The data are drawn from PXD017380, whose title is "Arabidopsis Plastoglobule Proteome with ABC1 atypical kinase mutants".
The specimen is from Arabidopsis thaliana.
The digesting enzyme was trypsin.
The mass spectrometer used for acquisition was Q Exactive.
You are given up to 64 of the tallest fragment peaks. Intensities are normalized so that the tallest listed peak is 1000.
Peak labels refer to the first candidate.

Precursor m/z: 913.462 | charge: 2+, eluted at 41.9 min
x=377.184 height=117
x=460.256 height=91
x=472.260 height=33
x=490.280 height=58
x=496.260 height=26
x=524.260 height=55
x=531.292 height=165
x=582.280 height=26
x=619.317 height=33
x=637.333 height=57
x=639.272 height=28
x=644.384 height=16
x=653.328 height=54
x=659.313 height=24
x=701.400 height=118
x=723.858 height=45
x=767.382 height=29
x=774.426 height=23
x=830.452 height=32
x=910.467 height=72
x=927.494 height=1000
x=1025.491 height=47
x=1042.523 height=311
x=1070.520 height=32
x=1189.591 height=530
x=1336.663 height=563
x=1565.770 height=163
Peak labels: 377.184 = int. FTQ, 460.256 = y4, 472.260 = b4-H2O, 531.292 = y5, 637.333 = b5, 644.384 = y6, 701.400 = y7, 723.858 = y13-H2O++, 767.382 = b6-NH3, 830.452 = y8, 910.467 = y9-NH3, 927.494 = y9, 1025.491 = y10-NH3, 1042.523 = y10, 1189.591 = y11, 1336.663 = y12, 1565.770 = y14
Best hit: IFTQFFDPEGIANAQK
Estimated probability: 99%
Calculated monoisotopic mass: 1824.9046 Da
Matched intensity: 90%
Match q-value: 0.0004
Neutral mass: 1824.909 Da
Stretches of unproven order: I1-F2, T3-Q4, N13-K16